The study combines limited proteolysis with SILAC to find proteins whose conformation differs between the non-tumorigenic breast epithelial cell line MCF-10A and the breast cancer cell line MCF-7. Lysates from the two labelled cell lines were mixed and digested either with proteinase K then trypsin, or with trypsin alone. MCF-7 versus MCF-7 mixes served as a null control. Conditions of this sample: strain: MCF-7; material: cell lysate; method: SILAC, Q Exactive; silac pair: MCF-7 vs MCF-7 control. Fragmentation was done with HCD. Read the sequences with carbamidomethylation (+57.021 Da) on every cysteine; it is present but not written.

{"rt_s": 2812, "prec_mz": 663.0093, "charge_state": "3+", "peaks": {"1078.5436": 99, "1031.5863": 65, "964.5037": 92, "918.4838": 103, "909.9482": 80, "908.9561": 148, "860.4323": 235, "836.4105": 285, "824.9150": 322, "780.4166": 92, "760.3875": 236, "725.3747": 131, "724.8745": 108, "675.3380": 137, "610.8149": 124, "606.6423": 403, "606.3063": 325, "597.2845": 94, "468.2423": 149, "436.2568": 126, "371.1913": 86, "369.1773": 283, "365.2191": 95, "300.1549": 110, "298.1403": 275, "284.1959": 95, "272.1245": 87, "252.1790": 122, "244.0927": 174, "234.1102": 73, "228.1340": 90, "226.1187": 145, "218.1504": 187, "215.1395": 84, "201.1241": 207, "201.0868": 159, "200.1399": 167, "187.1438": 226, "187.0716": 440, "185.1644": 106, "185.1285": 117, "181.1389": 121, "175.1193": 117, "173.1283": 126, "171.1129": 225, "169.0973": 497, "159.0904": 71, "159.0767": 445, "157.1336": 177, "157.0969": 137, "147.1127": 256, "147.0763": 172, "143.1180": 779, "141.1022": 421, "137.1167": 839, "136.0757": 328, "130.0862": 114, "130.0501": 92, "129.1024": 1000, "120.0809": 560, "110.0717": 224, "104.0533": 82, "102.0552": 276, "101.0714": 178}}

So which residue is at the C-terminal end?
K = lysine.

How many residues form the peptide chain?
20 residues in total.

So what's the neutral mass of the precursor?
1986.006 Da = 3 × (m/z − 1.00728).

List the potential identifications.
GLPAEAVEAANKGDVEAFAK - secure, 99%

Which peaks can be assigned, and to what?
- 102.0552: immonium E
- 120.0809: immonium F
- 129.1024: y1-H2O
- 130.0862: y1-NH3
- 143.1180: a2
- 147.1127: y1
- 171.1129: b2
- 200.1399: y2-H2O
- 201.1241: y2-NH3
- 218.1504: y2
- 272.1245: internal-AEA
- 298.1403: internal-PAE
- 300.1549: internal-EAV
- 365.2191: y3
- 369.1773: internal-PAEA
- 371.1913: internal-AEAV
- 436.2568: y4
- 468.2423: b5
- 597.2845: internal-PAEAVE
- 606.3063: y18+++
- 606.6423: y18+++ isotope
- 610.8149: y12++
- 675.3380: y13++
- 724.8745: y14++
- 725.3747: y14++ isotope
- 760.3875: y15++
- 824.9150: y16++
- 836.4105: y8
- 860.4323: y17++
- 908.9561: y18++
- 964.5037: y9
- 1078.5436: y10